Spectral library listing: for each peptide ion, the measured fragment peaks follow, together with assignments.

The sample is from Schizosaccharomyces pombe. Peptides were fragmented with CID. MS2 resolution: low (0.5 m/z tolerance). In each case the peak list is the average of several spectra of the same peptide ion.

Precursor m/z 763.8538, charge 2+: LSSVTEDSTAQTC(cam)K
294.20 10
369.20 7 b4-H2O
390.30 17
408.30 28 y3
409.30 6 y3 iso1
470.10 6 b5-H2O
505.40 7
519.50 8
536.30 49 y4
537.20 11 y4 iso1
572.40 6
599.40 8 b6-H2O
607.30 22 y5
655.10 32
657.80 17
661.70 5
663.80 10 y12²⁺
665.20 14
667.90 7
670.20 6
692.40 8
699.90 14
703.90 6
706.60 63
709.30 6
714.40 10 b7-H2O
719.10 12
724.20 7
727.30 9
732.00 24
733.10 9
736.50 8
737.40 12
745.50 100
746.40 44
747.50 10
754.30 65
754.90 55 parent-H2O²⁺
795.30 17 y7
801.40 11 b8-H2O
840.40 5
902.60 6
910.30 25 y8
911.30 7 y8 iso1
955.60 9
973.30 7 b10-H2O
991.40 10 b10
1038.70 8
1039.40 27 y9
1084.50 5
1098.40 5
1101.50 12 b11-H2O
1115.30 22
1117.30 17
1119.50 12 b11
1120.20 6
1122.50 10 y10-H2O
1140.40 45 y10
1141.60 6 y10 iso1
1203.30 8
1215.30 22
1216.30 11
1220.30 12 b12
1327.70 5
Conf.: very strong